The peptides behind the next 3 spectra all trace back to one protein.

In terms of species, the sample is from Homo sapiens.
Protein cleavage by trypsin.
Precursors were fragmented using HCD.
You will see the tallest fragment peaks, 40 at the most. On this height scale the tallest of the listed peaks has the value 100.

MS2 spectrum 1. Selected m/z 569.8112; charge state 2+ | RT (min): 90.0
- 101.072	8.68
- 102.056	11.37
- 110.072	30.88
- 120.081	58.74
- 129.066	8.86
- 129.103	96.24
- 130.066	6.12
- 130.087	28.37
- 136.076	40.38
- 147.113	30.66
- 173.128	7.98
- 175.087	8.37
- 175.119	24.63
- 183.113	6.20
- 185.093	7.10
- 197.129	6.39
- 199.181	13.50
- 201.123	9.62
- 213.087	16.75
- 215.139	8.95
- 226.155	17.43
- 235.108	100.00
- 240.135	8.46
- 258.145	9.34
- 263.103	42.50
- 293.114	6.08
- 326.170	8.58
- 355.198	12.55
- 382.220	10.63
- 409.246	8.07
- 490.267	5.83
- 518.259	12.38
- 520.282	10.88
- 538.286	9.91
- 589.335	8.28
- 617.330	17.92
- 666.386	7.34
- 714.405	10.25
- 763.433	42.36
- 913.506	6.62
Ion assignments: 147.11 -> y1 +K, 409.25 -> y3 +YV, 538.29 -> y4 +E, 666.39 -> y5 +K, 763.43 -> y6 +P, 382.22 -> y6^2, 263.10 -> b2 +DF, 129.10 -> y1-H2O, 130.09 -> y1-NH3, 520.28 -> y4-H2O, 235.11 -> a2, 226.16 -> internal-PK, 240.14 -> internal-KE-H2O, 258.15 -> internal-KE, 293.11 -> internal-EY, 355.20 -> internal-PKE, 518.26 -> internal-PKEY, 617.33 -> internal-PKEYV, 102.06 -> immonium E, 120.08 -> immonium F, 136.08 -> immonium Y
Top hit: DFLPKEYVK
Reliability: secure
Also possible: none in contention

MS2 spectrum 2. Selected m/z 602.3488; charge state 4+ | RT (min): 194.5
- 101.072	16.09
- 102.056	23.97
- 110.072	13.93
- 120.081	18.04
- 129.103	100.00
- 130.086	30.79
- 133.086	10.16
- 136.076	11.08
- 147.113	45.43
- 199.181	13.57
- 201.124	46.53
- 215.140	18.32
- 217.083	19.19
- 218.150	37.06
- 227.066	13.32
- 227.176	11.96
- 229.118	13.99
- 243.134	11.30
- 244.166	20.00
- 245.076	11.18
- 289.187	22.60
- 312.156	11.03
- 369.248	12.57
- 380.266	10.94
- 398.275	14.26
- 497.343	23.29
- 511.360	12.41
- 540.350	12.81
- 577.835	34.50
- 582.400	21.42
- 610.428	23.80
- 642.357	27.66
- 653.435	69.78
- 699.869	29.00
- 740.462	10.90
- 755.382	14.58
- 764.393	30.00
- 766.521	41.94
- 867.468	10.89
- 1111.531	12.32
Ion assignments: 147.11 -> y1 +K, 218.15 -> y2 +A, 289.19 -> y3 +A, 740.46 -> y7, 577.84 -> y12^2, 642.36 -> y13^2 +E, 699.87 -> y14^2 +D, 764.39 -> y15^2 +E, 398.28 -> b4, 511.36 -> b5 +L, 582.40 -> b6 +A, 653.44 -> b7 +A, 766.52 -> b8 +L, 130.09 -> y1-NH3, 201.12 -> y2-NH3, 755.38 -> y15-H2O^2, 380.27 -> b4-H2O, 129.10 -> a2, 199.18 -> internal-LL-CO, 215.14 -> internal-LE-CO, 217.08 -> internal-ED-CO, 227.07 -> internal-ED-H2O, 227.18 -> internal-LL, 243.13 -> internal-LE, 245.08 -> internal-ED, 369.25 -> internal-LLAA, 101.07 -> immonium Q, 102.06 -> immonium E
Top hit: GVKLLAALLEDEGGSGRPLLQAAK
Reliability: secure
Also possible: none in contention

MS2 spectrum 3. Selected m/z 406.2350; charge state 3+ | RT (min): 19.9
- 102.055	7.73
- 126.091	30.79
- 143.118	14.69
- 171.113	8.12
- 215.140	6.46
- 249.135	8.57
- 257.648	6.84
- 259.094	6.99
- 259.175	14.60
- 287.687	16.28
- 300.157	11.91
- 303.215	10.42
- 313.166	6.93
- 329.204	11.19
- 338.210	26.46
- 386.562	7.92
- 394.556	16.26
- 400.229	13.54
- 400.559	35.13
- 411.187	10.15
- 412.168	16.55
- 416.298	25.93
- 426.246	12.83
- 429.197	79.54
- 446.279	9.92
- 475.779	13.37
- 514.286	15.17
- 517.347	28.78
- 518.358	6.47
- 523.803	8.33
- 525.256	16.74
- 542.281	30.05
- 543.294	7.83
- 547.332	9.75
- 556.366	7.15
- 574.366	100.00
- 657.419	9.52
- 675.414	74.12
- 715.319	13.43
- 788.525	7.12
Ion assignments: 303.22 -> y2 +RK, 416.30 -> y3 +L, 517.35 -> y4 +T, 259.18 -> y4^2, 574.37 -> y5 +G, 287.69 -> y5^2, 675.41 -> y6 +T, 338.21 -> y6^2, 523.80 -> y9^2 +EEI, 171.11 -> b1 +(ac)-K, 300.16 -> b2 +E, 429.20 -> b3 +E, 542.28 -> b4 +I, 556.37 -> y5-H2O, 329.20 -> y6-H2O^2, 411.19 -> b3-H2O, 412.17 -> b3-NH3, 525.26 -> b4-NH3, 313.17 -> b5-H2O^2, 143.12 -> a1, 514.29 -> a4, 400.23 -> parent-H2O^3, 400.56 -> parent-NH3^3, 215.14 -> internal-IT, 259.09 -> internal-EE, 102.06 -> immonium E
Top hit: (ac)-KEEITGTLRK
Reliability: secure
Also possible: none in contention

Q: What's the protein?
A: Talin-1 (TLN1, Q9Y490).